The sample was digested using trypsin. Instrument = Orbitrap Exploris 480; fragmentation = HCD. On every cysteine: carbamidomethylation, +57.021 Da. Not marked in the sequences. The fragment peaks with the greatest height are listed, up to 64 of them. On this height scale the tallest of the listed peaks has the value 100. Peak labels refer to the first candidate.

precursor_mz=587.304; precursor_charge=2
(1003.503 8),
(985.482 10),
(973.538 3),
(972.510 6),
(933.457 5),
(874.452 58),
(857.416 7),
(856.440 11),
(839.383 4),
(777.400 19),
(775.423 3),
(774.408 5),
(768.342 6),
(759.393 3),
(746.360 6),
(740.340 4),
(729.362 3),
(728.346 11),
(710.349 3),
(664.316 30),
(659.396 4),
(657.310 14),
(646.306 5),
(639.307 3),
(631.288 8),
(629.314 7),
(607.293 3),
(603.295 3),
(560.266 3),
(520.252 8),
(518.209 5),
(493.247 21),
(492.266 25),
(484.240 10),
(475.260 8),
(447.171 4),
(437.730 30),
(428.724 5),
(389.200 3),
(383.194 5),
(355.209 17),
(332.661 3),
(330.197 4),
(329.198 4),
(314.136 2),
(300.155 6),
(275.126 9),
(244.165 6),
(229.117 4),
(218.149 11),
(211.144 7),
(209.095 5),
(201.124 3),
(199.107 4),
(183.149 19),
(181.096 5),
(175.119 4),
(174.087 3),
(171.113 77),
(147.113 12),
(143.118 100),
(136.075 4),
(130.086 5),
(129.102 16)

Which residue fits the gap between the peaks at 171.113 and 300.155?
Measured gap 129.042 versus residue mass 129.043: a match to glutamate (E).

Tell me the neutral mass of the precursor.
Subtract 1.00728 from the m/z and multiply the result by 2: 1172.593 Da.

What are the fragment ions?
147.113: y(1) +K, 218.149: y(2) +A, 355.209: y(3) +H, 492.266: y(4) +H, 607.293: y(5) +D, 664.316: y(6) +G, 332.661: y(6)²⁺, 777.400: y(7) +L, 389.200: y(7)²⁺, 874.452: y(8) +P, 437.730: y(8)²⁺, 1003.503: y(9) +E, 171.113: b(2) +AV, 300.155: b(3) +E, 129.102: y(1)-H2O, 130.086: y(1)-NH3, 201.124: y(2)-NH3, 646.306: y(6)-H2O, 759.393: y(7)-H2O, 856.440: y(8)-H2O, 428.724: y(8)-H2O²⁺, 985.482: y(9)-H2O, 493.247: y(9)-H2O²⁺, 143.118: a(2), 183.149: int. PL-CO, 211.144: int. PL, 229.117: int. VE, 275.126: int. HH, 383.194: int. PLGD, 447.171: int. GDHH, 520.252: int. PLGDH, 657.310: int. PLGDHH

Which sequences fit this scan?
AVEPLGDHHAK
Certainty: 99%

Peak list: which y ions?
y1, y2, y3, y4, y5, y6, y7, y8 and y9.

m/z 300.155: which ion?
The peak at m/z 300.155 is assigned to b(3), which represents the first 3 residues (AVE), charge 1+.

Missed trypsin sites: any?
No site was missed.

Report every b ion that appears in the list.
b2 and b3.